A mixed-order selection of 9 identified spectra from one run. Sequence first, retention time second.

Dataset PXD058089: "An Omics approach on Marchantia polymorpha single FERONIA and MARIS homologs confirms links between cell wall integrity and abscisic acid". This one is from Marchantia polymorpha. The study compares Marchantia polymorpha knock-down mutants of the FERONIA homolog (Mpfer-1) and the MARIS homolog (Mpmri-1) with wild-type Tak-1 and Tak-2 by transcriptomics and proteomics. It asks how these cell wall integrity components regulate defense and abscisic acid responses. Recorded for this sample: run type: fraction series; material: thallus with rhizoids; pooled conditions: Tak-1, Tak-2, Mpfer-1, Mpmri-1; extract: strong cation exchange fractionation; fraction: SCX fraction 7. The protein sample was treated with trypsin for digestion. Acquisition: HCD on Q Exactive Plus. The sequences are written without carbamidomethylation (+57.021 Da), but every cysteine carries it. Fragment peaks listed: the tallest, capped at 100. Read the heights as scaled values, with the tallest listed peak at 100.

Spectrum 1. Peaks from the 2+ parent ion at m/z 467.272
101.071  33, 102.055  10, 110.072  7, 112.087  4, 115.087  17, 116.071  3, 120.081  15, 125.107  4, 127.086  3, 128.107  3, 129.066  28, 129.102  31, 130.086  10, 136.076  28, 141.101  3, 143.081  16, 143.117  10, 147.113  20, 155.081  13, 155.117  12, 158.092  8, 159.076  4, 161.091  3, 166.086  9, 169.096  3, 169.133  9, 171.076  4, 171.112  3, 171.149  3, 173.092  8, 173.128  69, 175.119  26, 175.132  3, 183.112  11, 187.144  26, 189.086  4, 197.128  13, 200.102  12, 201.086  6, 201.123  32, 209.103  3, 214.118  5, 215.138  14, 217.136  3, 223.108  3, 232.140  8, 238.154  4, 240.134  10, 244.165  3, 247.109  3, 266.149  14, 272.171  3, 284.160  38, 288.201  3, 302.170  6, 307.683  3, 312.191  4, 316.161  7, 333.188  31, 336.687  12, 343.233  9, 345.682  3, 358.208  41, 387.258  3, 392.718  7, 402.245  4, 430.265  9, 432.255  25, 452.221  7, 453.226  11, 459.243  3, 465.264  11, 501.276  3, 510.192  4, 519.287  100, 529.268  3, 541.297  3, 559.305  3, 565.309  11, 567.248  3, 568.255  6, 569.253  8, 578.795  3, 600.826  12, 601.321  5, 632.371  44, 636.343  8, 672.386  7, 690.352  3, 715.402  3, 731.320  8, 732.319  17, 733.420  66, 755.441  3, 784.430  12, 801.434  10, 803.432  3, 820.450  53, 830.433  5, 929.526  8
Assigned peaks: {"y(1)": 175.12, "y(3)": 333.19, "y(4)": 432.26, "y(5)": 519.29, "y(6)": 632.37, "y(7)": 733.42, "y(8)": 820.45, "b(2)": 201.12, "b(3)": 302.17, "y(1)-NH3": 158.09, "y(3)-NH3": 316.16, "y(5)-H2O": 501.28, "y(6)-H2O²⁺": 307.68, "y(7)-H2O": 715.40, "y(7)-H2O²⁺": 358.21, "b(2)-H2O": 183.11, "b(3)-H2O": 284.16, "a(2)": 173.13, "internal GT": 159.08, "internal ST-CO": 161.09, "internal ST-H2O": 171.08, "internal TL-CO": 187.14, "internal ST": 189.09, "internal TL-H2O": 197.13, "internal TL": 215.14, "immonium R-NH3": 112.09}
Rank 1: LSTLSVGTR
Confidence: confident, 99%
Elution time: 41.1 minutes

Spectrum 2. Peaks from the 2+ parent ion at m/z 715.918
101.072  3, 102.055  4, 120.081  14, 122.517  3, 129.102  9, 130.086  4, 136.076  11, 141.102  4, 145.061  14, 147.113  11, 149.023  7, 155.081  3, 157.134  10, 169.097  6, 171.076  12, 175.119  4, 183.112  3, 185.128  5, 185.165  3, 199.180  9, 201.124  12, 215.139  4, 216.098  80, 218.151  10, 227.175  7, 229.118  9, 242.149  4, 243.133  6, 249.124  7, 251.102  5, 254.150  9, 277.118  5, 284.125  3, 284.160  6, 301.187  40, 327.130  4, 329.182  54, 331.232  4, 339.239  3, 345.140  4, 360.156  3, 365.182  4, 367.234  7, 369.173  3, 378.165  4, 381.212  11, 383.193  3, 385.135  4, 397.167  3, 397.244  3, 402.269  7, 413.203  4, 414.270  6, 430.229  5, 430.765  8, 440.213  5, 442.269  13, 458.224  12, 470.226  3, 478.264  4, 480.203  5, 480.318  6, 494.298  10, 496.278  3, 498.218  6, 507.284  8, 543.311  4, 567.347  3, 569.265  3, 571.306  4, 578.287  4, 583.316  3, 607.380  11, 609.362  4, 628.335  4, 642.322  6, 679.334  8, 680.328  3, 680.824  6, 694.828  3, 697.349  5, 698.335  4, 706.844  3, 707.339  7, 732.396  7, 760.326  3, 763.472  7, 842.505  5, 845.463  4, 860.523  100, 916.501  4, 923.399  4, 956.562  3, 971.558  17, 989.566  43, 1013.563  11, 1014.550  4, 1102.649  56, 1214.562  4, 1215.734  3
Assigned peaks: {"y(1)": 147.11, "y(3)": 381.21, "y(4)": 494.30, "y(5)": 607.38, "y(7)": 763.47, "y(8)": 860.52, "y(8)²⁺": 430.77, "y(9)": 989.57, "y(10)": 1102.65, "y(11)": 1215.73, "b(2)": 145.06, "b(3)": 216.10, "b(4)": 329.18, "b(5)": 442.27, "b(6)": 571.31, "y(1)-H2O": 129.10, "y(1)-NH3": 130.09, "y(8)-H2O": 842.51, "y(9)-H2O": 971.56, "y(10)-NH3²⁺": 543.31, "a(4)": 301.19, "a(5)": 414.27, "internal PG": 155.08, "internal AI-CO": 157.13, "internal LS-H2O": 183.11, "internal AI": 185.13, "internal II-CO": 199.18, "internal LS": 201.12, "internal IE-CO": 215.14, "internal II": 227.18, "internal GAI": 242.15, "internal IE": 243.13, "internal PGV": 254.15, "internal EPG": 284.13, "internal PGVL": 367.23, "internal EPGV": 383.19, "internal PGVLL": 480.32, "internal PGVLLS": 567.35, "immonium E": 102.06, "immonium F": 120.08}
Rank 1: SGAIIEPGVLLSFK
Confidence: confident, 99%
Elution time: 89.4 minutes

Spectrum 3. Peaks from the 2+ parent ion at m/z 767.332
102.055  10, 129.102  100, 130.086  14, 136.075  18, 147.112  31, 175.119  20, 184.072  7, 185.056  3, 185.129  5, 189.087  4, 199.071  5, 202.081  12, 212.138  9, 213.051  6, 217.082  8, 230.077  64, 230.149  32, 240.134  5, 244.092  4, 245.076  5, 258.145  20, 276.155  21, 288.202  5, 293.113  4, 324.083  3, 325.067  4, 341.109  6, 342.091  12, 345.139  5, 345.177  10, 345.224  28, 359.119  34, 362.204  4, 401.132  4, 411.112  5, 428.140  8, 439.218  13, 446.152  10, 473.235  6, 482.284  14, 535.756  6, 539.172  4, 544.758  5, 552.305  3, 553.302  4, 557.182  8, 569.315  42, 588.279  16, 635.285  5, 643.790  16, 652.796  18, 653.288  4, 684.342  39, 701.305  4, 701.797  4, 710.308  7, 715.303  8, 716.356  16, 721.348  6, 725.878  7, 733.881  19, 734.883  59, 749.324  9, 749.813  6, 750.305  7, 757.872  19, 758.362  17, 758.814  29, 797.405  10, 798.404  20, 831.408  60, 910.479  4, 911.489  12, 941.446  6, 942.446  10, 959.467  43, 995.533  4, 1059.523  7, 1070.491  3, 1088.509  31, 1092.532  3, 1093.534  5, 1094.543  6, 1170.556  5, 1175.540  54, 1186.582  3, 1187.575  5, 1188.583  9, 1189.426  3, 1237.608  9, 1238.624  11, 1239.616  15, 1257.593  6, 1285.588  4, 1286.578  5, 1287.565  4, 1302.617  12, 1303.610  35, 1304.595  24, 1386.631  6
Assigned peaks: {"y(1)": 175.12, "y(2)": 288.20, "y(3)": 345.22, "y(4)": 482.28, "y(5)": 569.32, "y(6)": 684.34, "y(7)": 831.41, "y(8)": 959.47, "y(9)": 1088.51, "y(9)²⁺": 544.76, "y(10)": 1175.54, "y(10)²⁺": 588.28, "y(11)": 1304.60, "y(11)²⁺": 652.80, "y(12)²⁺": 710.31, "b(2)": 230.08, "b(3)": 359.12, "b(4)": 446.15, "b(10)": 1189.43, "y(8)-NH3": 942.45, "y(9)-H2O": 1070.49, "y(9)-H2O²⁺": 535.76, "y(11)-H2O": 1286.58, "y(11)-NH3": 1287.57, "y(11)-H2O²⁺": 643.79, "y(12)-H2O²⁺": 701.31, "y(12)-NH3²⁺": 701.80, "b(2)-NH3": 213.05, "b(3)-H2O": 341.11, "b(3)-NH3": 342.09, "b(4)-H2O": 428.14, "b(5)-H2O": 557.18, "a(2)": 202.08, "precursor-NH3²⁺": 758.81, "internal ES-CO": 189.09, "internal ES-H2O": 199.07, "internal ES": 217.08, "internal DE": 245.08, "internal SEQ": 345.14, "immonium E": 102.06}
Rank 1: NDESEQFDSHGLR
Confidence: confident, 99%
Elution time: 38.5 minutes

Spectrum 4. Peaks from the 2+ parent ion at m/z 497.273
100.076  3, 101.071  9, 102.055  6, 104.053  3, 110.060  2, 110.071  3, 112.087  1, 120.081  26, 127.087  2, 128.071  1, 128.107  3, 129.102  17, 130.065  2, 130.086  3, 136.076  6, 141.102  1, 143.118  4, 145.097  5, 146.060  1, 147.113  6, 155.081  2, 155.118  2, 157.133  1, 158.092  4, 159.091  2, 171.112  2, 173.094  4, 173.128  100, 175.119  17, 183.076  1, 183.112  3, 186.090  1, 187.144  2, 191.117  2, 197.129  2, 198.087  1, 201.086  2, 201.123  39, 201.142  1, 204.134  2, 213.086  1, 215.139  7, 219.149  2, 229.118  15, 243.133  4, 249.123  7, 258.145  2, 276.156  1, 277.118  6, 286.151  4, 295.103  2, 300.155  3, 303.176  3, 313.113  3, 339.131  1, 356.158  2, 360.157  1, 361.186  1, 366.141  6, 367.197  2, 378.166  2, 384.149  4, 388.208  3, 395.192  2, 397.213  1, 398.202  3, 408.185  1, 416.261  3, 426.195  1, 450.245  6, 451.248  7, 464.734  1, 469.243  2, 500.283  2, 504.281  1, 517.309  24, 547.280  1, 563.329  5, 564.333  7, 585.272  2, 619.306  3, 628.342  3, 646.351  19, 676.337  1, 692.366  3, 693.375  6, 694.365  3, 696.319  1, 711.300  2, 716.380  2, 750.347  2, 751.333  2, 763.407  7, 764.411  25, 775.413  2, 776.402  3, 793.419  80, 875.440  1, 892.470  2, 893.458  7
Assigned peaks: {"y(1)": 175.12, "y(2)": 303.18, "y(3)": 416.26, "y(4)": 517.31, "y(5)": 646.35, "y(6)": 793.42, "y(6)²⁺": 397.21, "b(2)": 201.12, "y(1)-NH3": 158.09, "y(2)-NH3": 286.15, "y(4)-NH3": 500.28, "y(5)-H2O": 628.34, "y(6)-H2O": 775.41, "y(6)-H2O²⁺": 388.21, "b(2)-H2O": 183.11, "a(2)": 173.13, "internal TL-CO": 187.14, "internal TL-H2O": 197.13, "internal TL": 215.14, "internal FE-CO": 249.12, "internal FE": 277.12, "internal FET-H2O": 360.16, "internal FET": 378.17, "immonium Q": 101.07, "immonium E": 102.06, "immonium R-NH3": 112.09, "immonium F": 120.08}
Rank 1: TVFETLQR
Confidence: confident, 99%
Elution time: 52.5 minutes

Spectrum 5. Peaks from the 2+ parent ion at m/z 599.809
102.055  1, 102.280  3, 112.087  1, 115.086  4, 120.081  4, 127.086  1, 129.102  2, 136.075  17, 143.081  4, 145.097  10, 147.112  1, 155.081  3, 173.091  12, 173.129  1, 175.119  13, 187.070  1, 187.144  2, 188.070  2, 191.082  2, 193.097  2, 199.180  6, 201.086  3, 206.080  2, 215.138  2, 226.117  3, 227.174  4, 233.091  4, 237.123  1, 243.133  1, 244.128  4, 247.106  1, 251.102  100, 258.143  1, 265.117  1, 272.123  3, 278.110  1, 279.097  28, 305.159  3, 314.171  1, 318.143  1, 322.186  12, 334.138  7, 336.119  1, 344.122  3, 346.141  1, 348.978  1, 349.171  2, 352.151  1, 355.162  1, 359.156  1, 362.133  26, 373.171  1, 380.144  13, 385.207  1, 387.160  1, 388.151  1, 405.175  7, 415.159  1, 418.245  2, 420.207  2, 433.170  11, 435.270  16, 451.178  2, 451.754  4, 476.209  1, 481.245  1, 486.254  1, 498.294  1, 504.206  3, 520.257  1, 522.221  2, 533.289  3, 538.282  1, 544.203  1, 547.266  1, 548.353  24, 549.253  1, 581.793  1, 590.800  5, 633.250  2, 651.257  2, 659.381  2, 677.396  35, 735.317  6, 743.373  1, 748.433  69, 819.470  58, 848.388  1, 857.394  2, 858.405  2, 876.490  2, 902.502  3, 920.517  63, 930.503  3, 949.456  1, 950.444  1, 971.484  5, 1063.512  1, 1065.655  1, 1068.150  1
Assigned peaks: {"y(1)": 175.12, "y(2)": 322.19, "y(3)": 435.27, "y(4)": 548.35, "y(5)": 677.40, "y(6)": 748.43, "y(7)": 819.47, "y(8)": 920.52, "b(2)": 279.10, "b(3)": 380.14, "b(4)": 451.18, "b(5)": 522.22, "b(6)": 651.26, "y(2)-NH3": 305.16, "y(3)-NH3": 418.25, "y(5)-H2O": 659.38, "y(8)-H2O": 902.50, "y(8)-H2O²⁺": 451.75, "y(9)-H2O²⁺": 533.29, "b(3)-H2O": 362.13, "b(4)-H2O": 433.17, "b(5)-H2O": 504.21, "b(6)-H2O": 633.25, "a(2)": 251.10, "a(3)": 352.15, "precursor-H2O²⁺": 590.80, "internal TA-CO": 145.10, "internal TA-H2O": 155.08, "internal TA": 173.09, "internal IL-CO": 199.18, "internal AE": 201.09, "internal EI-CO": 215.14, "internal TAA-H2O": 226.12, "internal IL": 227.17, "internal YT-CO": 237.12, "internal EI": 243.13, "internal TAA": 244.13, "internal YT-H2O": 247.11, "internal YT": 265.12, "internal AAE": 272.12, "internal AEI": 314.17, "internal TAAE": 373.17, "internal AAEI": 385.21, "immonium E": 102.06, "immonium R-NH3": 112.09, "immonium F": 120.08, "immonium Y": 136.08}
Rank 1: DYTAAEILFR
Confidence: confident, 99%
Apparently also in the isolation window: AAGYGVTILTLGEEASDK/3 at m/z 598.98, with b(2) 143.08, y(1) 147.11, y(3) 349.17, y(4) 420.21, y(5) 549.25, y(7) 735.32
Elution time: 85.1 minutes

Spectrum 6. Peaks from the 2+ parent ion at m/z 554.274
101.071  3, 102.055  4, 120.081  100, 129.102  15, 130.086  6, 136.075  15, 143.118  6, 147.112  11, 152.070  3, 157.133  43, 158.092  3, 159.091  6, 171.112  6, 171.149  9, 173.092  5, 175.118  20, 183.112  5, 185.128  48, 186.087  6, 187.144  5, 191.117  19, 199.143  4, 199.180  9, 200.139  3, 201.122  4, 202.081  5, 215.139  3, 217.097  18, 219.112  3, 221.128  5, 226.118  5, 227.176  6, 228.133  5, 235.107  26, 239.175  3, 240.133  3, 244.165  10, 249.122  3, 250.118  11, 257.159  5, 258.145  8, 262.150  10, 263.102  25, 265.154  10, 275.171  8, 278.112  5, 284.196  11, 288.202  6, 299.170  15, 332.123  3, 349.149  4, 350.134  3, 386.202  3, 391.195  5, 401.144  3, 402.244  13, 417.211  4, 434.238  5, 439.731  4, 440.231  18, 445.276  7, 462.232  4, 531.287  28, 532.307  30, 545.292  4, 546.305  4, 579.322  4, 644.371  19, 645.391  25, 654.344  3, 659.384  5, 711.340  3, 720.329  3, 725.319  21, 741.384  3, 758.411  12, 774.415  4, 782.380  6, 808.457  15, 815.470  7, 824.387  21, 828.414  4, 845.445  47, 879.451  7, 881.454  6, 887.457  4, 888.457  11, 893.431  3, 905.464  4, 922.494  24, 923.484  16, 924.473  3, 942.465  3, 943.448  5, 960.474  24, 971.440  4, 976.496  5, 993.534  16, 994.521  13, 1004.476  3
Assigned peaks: {"y(1)": 175.12, "y(2)": 288.20, "y(3)": 402.24, "y(4)": 531.29, "y(5)": 644.37, "y(6)": 758.41, "y(7)": 845.45, "y(8)": 960.47, "b(2)": 263.10, "b(3)": 350.13, "y(1)-NH3": 158.09, "y(6)-NH3": 741.38, "y(7)-NH3": 828.41, "y(8)-H2O": 942.47, "y(8)-NH3": 943.45, "b(3)-H2O": 332.12, "a(2)": 235.11, "immonium E": 102.06, "immonium F": 120.08}
Rank 1: FDSNLENLR
Confidence: confident, 99%
Apparently also in the isolation window: IANYISGLQK/2 at m/z 553.81, with y(1) 147.11, b(2) 185.13, y(2) 275.17, b(3) 299.17, y(4) 445.28, b(4) 462.23, y(5) 532.31, y(6) 645.39, y(7) 808.46, y(8) 922.49, y(9) 993.53
Elution time: 58.4 minutes

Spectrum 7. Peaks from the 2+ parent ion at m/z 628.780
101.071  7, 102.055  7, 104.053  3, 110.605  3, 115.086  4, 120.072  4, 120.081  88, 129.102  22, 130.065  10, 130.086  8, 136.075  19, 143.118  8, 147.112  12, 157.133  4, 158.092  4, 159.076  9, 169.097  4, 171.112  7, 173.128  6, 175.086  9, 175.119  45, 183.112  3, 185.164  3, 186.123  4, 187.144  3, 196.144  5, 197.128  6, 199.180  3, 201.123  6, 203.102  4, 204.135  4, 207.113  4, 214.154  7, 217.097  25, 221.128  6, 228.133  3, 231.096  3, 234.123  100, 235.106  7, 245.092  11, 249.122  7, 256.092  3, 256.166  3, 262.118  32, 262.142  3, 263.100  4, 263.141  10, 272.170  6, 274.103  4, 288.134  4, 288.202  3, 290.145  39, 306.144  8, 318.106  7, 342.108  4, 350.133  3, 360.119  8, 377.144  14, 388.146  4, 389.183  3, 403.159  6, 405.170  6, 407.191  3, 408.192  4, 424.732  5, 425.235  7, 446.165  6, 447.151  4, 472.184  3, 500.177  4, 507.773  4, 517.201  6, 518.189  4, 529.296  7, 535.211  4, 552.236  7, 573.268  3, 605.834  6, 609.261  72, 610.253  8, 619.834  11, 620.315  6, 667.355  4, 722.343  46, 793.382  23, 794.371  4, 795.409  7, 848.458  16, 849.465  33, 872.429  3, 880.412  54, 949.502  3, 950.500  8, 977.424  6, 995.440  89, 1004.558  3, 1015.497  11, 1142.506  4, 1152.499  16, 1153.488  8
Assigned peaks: {"y(1)": 175.12, "y(2)": 290.15, "y(3)": 405.17, "y(4)": 552.24, "y(5)": 609.26, "y(6)": 722.34, "y(7)": 793.38, "y(8)": 880.41, "y(9)": 995.44, "y(10)": 1142.51, "b(2)": 262.12, "b(3)": 377.14, "b(5)": 535.21, "y(1)-NH3": 158.09, "y(3)-NH3": 388.15, "y(9)-H2O": 977.42, "b(2)-NH3": 245.09, "b(3)-NH3": 360.12, "b(4)-H2O": 446.17, "b(4)-NH3": 447.15, "b(5)-H2O": 517.20, "b(5)-NH3": 518.19, "a(2)": 234.12, "internal LG-CO": 143.12, "internal SA": 159.08, "internal LG": 171.11, "internal FD-CO": 235.11, "internal DSA-H2O": 256.09, "internal FD": 263.10, "internal DSA": 274.10, "internal FDS": 350.13, "immonium F": 120.08}
Rank 1: NFDSALGFDDR
Confidence: confident, 99%
Elution time: 72.6 minutes

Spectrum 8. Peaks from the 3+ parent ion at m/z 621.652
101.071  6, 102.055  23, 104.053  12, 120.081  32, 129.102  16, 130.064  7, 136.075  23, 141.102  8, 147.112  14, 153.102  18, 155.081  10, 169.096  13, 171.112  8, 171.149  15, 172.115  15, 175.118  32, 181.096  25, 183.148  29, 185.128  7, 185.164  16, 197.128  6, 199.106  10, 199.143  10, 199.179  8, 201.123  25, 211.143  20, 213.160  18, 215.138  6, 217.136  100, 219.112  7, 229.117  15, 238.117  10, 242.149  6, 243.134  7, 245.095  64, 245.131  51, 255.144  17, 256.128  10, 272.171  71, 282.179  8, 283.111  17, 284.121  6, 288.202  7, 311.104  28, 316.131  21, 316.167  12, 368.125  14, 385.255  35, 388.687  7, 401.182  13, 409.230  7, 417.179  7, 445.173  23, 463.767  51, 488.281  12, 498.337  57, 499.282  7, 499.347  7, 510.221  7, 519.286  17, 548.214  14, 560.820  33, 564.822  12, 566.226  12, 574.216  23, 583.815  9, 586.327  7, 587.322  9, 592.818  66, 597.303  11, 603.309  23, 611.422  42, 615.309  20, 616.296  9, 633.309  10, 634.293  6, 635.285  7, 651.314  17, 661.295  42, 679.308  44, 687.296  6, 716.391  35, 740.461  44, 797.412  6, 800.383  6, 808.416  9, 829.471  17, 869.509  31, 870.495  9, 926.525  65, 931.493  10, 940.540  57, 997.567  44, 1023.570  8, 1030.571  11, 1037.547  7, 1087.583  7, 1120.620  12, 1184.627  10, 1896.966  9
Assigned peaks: {"y(1)": 175.12, "y(2)": 272.17, "y(3)": 385.26, "y(4)": 498.34, "y(5)": 611.42, "y(6)": 740.46, "y(7)": 869.51, "y(8)": 940.54, "y(9)": 1087.58, "y(10)": 1184.63, "y(10)²⁺": 592.82, "b(2)": 311.10, "b(3)": 368.13, "b(5)": 566.23, "b(6)": 679.31, "y(2)-NH3": 255.14, "y(10)-CH4SO²⁺": 560.82, "y(10)-H2O²⁺": 583.82, "b(4)-CH4SO": 401.18, "b(5)-H2O": 548.21, "b(6)-CH4SO": 615.31, "b(6)-H2O": 661.30, "a(2)": 283.11, "a(6)": 651.31, "internal GPT-H2O": 238.12, "internal GPT": 256.13, "internal PM[Oxidation]A": 316.13, "internal PM[Oxidation]AE": 445.17, "internal PM[Oxidation]AEE": 574.22, "internal PM[Oxidation]AEEI": 687.30, "immonium E": 102.06, "immonium M": 104.05, "immonium Y": 136.08}
Rank 1: M[Oxidation]YGPTIPM[Oxidation]AEEILIPR
Confidence: confident, 99%
Apparently also in the isolation window: MIAPIIDELAR/2 at m/z 621.35, with b(2) 245.13, b(3) 316.17, y(4) 488.28, y(5) 603.31, y(6) 716.39, y(7) 829.47, y(8) 926.53, y(9) 997.57
Elution time: 86.1 minutes

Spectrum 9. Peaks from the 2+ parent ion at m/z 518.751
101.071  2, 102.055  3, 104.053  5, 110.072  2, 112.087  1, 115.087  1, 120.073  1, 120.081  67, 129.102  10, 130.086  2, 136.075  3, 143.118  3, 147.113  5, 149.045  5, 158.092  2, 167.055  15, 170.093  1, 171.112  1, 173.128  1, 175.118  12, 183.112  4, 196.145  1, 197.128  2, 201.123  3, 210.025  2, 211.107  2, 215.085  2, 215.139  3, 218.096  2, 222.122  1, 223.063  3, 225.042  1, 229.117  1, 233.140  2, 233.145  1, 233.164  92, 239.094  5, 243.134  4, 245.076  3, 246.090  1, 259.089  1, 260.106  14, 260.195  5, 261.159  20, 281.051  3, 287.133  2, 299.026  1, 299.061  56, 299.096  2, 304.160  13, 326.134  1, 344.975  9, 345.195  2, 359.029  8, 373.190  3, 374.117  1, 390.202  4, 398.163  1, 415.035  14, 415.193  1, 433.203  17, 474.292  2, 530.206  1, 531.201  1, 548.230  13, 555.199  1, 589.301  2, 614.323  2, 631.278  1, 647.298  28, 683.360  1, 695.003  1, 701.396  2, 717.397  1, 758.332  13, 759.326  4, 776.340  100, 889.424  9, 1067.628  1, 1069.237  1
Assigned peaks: {"y(1)": 175.12, "y(2)": 304.16, "y(3)": 433.20, "y(4)": 548.23, "y(5)": 647.30, "y(6)": 776.34, "y(7)": 889.42, "b(2)": 261.16, "b(3)": 390.20, "y(1)-NH3": 158.09, "y(2)-NH3": 287.13, "y(3)-H2O": 415.19, "y(4)-NH3": 531.20, "y(6)-H2O": 758.33, "a(2)": 233.16, "internal EV-CO": 201.12, "internal EV-H2O": 211.11, "internal IE-CO": 215.14, "internal EV": 229.12, "internal IE": 243.13, "internal DE": 245.08, "internal DEE": 374.12, "immonium E": 102.06, "immonium R-NH3": 112.09, "immonium F": 120.08}
Rank 1: FIEVDEER
Confidence: confident, 99%
Elution time: 44.8 minutes